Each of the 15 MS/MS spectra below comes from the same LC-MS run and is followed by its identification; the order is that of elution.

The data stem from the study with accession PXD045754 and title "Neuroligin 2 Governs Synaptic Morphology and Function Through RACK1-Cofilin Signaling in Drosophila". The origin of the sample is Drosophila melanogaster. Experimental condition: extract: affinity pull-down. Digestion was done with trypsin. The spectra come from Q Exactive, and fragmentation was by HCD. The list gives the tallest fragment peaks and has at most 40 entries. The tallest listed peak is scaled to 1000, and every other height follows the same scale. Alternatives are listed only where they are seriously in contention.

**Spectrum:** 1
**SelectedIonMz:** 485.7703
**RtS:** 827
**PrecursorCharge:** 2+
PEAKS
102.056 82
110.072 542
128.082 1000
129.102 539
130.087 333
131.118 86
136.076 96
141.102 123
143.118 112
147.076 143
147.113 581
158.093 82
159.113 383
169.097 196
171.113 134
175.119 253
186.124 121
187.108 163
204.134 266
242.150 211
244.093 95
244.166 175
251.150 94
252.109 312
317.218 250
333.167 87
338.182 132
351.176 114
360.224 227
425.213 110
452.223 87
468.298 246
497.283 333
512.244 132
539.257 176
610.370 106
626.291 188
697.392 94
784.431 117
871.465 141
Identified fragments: {"110.072": "H immonium", "129.102": "y1-H2O", "130.087": "y1-NH3", "147.113": "y1", "159.113": "a2", "169.097": "b2-H2O", "187.108": "b2", "338.182": "int. SLH", "351.176": "int. HNV", "360.224": "y3", "425.213": "int. SSLH", "452.223": "int. SLHN", "497.283": "y4", "610.370": "y5", "697.392": "y6", "784.431": "y7", "871.465": "y8"}
Top hit: VSSSLHNVK [99%]
Taxon: Drosophila melanogaster

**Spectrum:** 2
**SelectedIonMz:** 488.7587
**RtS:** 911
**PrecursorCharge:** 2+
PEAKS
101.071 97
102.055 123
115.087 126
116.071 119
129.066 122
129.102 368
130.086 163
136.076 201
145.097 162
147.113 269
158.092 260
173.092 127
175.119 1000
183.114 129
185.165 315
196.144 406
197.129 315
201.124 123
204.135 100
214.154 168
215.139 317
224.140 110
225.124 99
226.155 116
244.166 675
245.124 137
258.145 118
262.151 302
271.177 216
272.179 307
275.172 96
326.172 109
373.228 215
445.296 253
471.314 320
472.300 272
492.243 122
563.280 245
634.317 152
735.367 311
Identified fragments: {"101.071": "a1", "102.055": "E immonium", "158.092": "y1-NH3", "175.119": "y1", "214.154": "a2", "224.140": "b2-H2O", "225.124": "b2-NH3", "245.124": "y2-NH3", "262.151": "y2", "326.172": "b3-NH3", "492.243": "y4", "563.280": "y5", "634.317": "y6", "735.367": "y7"}
Top hit: QLTAATESR [99%]

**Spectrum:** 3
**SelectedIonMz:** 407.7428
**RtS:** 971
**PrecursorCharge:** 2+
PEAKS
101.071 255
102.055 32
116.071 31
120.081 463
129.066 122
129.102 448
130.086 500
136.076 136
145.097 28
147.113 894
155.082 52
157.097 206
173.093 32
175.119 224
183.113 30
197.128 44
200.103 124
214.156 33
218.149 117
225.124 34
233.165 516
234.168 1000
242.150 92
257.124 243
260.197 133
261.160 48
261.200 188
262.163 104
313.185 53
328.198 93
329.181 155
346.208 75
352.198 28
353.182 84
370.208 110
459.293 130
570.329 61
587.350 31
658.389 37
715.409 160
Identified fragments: {"101.071": "Q immonium", "129.102": "a2", "130.086": "y1-NH3", "147.113": "y1", "157.097": "b2", "218.149": "y2", "257.124": "int. GAQ", "313.185": "int. AQL", "328.198": "y3-H2O", "329.181": "y3-NH3", "346.208": "y3", "370.208": "int. QLQ", "459.293": "y4", "570.329": "y5-NH3", "587.350": "y5", "658.389": "y6", "715.409": "y7"}
Top hit: VGAQLQAK [99%]

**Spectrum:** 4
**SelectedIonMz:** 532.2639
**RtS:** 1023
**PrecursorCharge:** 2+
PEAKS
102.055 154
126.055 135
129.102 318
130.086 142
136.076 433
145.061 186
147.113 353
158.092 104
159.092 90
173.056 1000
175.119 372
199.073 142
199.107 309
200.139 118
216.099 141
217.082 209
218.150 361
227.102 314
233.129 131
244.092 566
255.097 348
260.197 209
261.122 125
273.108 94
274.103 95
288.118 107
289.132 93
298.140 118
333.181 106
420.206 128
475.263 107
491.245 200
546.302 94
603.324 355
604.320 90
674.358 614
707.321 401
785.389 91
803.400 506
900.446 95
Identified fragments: {"102.055": "E immonium", "136.076": "Y immonium", "158.092": "y1-NH3", "175.119": "y1", "233.129": "a2", "261.122": "b2", "298.140": "int. PEA", "475.263": "y5", "546.302": "y6", "603.324": "y7", "674.358": "y8", "785.389": "y9-H2O", "803.400": "y9", "900.446": "y10"}
Top hit: YPEAGAGTAAR [99%]
Likely also present: DGAISEASDAK (2+), giving y1 147.113, b2 173.056, y2 218.150, b3 244.092, y4 420.206, y5 491.245, y7 707.321

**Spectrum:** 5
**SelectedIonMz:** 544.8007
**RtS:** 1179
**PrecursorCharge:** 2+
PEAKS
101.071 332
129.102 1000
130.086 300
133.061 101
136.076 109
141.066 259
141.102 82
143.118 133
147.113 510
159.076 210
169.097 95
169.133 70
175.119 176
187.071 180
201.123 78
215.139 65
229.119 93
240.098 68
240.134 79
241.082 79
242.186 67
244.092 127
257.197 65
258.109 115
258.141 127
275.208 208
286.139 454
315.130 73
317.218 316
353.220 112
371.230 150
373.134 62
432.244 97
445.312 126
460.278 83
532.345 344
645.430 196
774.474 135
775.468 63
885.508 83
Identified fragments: {"101.071": "Q immonium", "129.102": "y1-H2O", "130.086": "y1-NH3", "147.113": "y1", "159.076": "a2", "187.071": "b2", "257.197": "y2-H2O", "275.208": "y2", "315.130": "b3", "371.230": "int. ISGL", "373.134": "int. DQE", "445.312": "y4", "532.345": "y5", "645.430": "y6", "774.474": "y7", "885.508": "y8-NH3"}
Top hit: ADQEISGLKK [99%]

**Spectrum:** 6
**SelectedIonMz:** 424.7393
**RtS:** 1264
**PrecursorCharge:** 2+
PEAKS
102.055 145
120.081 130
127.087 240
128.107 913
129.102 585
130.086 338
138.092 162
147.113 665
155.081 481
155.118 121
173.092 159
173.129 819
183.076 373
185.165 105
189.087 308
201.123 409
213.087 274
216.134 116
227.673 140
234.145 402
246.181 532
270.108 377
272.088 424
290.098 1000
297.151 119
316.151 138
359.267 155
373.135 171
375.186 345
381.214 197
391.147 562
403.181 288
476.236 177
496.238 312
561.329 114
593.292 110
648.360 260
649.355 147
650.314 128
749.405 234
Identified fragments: {"129.102": "y1-H2O", "130.086": "y1-NH3", "147.113": "y1", "173.129": "a2", "201.123": "b2", "246.181": "y2", "272.088": "int. SSD-H2O", "290.098": "int. SSD", "316.151": "int. SDI", "359.267": "y3", "375.186": "b4", "391.147": "int. TSSD", "403.181": "int. SSDI", "561.329": "y5", "648.360": "y6", "749.405": "y7"}
Top hit: VTSSDIVK [99%]
Taxon: Drosophila melanogaster

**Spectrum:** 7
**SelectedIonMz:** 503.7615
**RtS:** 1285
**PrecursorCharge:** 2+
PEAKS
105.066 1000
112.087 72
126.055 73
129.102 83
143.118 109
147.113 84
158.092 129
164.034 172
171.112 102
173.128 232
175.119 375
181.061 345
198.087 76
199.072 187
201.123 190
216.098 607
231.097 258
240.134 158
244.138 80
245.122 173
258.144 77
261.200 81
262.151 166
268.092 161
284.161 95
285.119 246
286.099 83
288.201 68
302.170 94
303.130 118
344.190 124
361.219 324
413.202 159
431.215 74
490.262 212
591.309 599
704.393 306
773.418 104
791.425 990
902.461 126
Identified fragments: {"112.087": "R-NH3 immonium", "158.092": "y1-NH3", "173.128": "int. SL-CO", "175.119": "y1", "198.087": "b2-H2O", "199.072": "b2-NH3", "201.123": "int. SL", "216.098": "b2", "231.097": "int. TE", "244.138": "y2-H2O", "245.122": "y2-NH3", "262.151": "y2", "284.161": "int. SLT-H2O", "285.119": "b3-H2O", "302.170": "int. SLT", "303.130": "b3", "344.190": "y3-NH3", "361.219": "y3", "431.215": "int. SLTE", "490.262": "y4", "591.309": "y5", "704.393": "y6", "773.418": "y7-H2O", "791.425": "y7", "902.461": "y8-NH3"}
Top hit: SQSLTEVSR [99%]
Taxon: Drosophila melanogaster

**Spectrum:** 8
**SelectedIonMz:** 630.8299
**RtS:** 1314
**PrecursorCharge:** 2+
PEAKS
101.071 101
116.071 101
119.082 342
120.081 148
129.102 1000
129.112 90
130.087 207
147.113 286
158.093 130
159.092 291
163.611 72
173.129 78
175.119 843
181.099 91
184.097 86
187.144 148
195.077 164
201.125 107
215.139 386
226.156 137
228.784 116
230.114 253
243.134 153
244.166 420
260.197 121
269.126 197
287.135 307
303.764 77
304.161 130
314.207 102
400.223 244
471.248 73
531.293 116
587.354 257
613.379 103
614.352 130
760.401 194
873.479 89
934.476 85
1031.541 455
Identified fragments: {"101.071": "Q immonium", "129.112": "R immonium", "158.093": "y1-NH3", "175.119": "y1", "230.114": "b2", "269.126": "b3-H2O", "287.135": "b3", "304.161": "y2", "531.293": "y4", "760.401": "y6", "873.479": "y7", "1031.541": "y9"}
Top hit: TQGTLQTVQER [99%]
Taxon: Drosophila melanogaster

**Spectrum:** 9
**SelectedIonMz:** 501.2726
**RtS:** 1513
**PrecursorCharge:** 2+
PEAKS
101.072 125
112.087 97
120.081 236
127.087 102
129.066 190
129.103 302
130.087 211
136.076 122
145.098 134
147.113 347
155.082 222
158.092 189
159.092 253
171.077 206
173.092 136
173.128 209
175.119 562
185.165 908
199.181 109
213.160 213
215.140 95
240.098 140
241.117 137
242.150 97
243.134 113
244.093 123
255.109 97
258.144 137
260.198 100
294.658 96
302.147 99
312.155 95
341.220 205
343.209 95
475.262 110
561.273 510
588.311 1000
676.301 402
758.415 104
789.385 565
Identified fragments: {"112.087": "R-NH3 immonium", "158.092": "y1-NH3", "175.119": "y1", "185.165": "a2", "213.160": "b2", "561.273": "y5", "676.301": "y6", "789.385": "y7"}
Top hit: LVIDNNTGR [99%]
Taxon: Drosophila melanogaster

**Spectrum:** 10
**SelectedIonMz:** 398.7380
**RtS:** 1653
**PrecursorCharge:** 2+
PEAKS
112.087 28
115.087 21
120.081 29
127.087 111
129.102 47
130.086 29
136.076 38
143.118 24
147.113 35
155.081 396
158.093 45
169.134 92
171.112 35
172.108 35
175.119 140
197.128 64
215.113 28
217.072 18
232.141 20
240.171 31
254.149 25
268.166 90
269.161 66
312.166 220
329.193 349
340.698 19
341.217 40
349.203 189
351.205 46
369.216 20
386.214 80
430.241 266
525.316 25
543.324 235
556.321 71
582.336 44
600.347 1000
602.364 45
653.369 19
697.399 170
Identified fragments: {"112.087": "R-NH3 immonium", "127.087": "int. PG-CO", "143.118": "int. GL-CO", "155.081": "int. PG", "158.093": "y1-NH3", "169.134": "a2", "171.112": "int. GL", "175.119": "y1", "197.128": "b2", "215.113": "y2-NH3", "232.141": "y2", "254.149": "b3", "268.166": "int. PGL", "312.166": "y3-NH3", "329.193": "y3", "349.203": "y7 2+", "369.216": "int. PGLT", "430.241": "y4", "525.316": "y5-H2O", "543.324": "y5", "582.336": "y6-H2O", "600.347": "y6", "697.399": "y7"}
Top hit: VPGLTPGR [99%]
Taxon: Drosophila melanogaster

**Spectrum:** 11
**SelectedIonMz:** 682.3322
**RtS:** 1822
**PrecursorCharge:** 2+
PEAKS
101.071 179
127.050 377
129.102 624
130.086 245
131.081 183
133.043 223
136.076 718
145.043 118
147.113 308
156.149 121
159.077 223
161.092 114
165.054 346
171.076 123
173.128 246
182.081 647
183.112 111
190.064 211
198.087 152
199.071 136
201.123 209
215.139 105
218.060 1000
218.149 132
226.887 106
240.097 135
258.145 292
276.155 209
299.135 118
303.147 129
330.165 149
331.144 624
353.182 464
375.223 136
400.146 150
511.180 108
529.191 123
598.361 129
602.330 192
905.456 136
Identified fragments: {"101.071": "Q immonium", "129.102": "y1-H2O", "130.086": "y1-NH3", "133.043": "a1", "147.113": "y1", "190.064": "a2", "218.060": "b2", "258.145": "y2-H2O", "276.155": "y2", "303.147": "a3", "330.165": "int. SEL", "331.144": "b3", "375.223": "y3", "905.456": "y8"}
Top hit: C(cam)GLQSNSELVEK [99%]
Taxon: Drosophila melanogaster

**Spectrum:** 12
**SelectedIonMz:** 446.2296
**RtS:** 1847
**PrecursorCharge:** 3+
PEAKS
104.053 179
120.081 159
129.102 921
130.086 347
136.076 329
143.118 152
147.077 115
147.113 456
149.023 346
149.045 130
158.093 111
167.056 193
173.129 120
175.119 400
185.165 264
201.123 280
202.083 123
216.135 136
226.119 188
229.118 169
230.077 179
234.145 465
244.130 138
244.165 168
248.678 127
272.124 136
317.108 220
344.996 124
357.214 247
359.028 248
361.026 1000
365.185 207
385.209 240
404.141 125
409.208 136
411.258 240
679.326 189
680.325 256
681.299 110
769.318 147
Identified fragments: {"104.053": "M immonium", "129.102": "y1-H2O", "130.086": "y1-NH3", "147.113": "y1", "216.135": "y2-H2O", "234.145": "y2", "317.108": "int. SND", "357.214": "b3", "365.185": "y3", "404.141": "int. SSND"}
Top hit: IKDLVSSNDMSK [90%]

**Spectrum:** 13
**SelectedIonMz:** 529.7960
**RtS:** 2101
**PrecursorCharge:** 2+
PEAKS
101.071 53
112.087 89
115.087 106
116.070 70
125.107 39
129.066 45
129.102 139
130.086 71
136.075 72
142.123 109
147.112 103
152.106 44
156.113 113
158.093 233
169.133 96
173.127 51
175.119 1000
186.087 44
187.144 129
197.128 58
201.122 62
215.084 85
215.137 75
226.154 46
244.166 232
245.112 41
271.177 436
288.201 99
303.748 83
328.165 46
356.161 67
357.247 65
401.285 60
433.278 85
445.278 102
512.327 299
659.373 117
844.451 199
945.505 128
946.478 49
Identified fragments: {"101.071": "Q immonium", "112.087": "R-NH3 immonium", "158.093": "y1-NH3", "175.119": "y1", "186.087": "int. GQ", "187.144": "a2", "197.128": "b2-H2O", "215.137": "b2", "244.166": "a3", "271.177": "y2-NH3", "288.201": "y2", "401.285": "y3", "512.327": "y4-H2O", "659.373": "y5", "844.451": "y7", "945.505": "y8"}
Top hit: LTGQEELIR [99%]
Taxon: Drosophila melanogaster

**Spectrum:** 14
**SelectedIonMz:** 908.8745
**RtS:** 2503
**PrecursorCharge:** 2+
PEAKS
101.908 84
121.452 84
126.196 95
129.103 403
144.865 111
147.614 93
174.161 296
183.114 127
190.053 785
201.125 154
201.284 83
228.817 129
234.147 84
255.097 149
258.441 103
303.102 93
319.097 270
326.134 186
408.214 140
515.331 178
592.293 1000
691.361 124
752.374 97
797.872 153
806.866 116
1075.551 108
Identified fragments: {"129.103": "y1-H2O", "190.053": "b1", "234.147": "y2", "255.097": "b2-CH4SO", "319.097": "b2", "408.214": "y4", "592.293": "y6", "691.361": "y7"}
Top hit: (ac)-M(ox)EVDEDGYEVPSSSSK [90%]
Taxon: Drosophila melanogaster

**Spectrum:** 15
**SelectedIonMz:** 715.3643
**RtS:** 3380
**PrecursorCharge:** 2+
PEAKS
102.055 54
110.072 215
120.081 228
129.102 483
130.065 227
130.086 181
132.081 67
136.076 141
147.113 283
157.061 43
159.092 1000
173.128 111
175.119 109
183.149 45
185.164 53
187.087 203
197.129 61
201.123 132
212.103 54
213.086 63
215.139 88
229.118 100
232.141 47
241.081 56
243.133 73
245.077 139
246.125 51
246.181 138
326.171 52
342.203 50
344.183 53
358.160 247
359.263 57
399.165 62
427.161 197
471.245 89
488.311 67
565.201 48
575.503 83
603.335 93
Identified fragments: {"102.055": "E immonium", "129.102": "y1-H2O", "130.086": "y1-NH3", "147.113": "y1", "159.092": "W immonium", "213.086": "a2", "241.081": "b2", "246.181": "y2", "342.203": "int. LLD", "358.160": "int. LDE", "359.263": "y3", "399.165": "a3", "427.161": "b3", "471.245": "int. LLDE", "488.311": "y4", "603.335": "y5"}
Top hit: (pyro)-QEWSSLLDELVK [99%]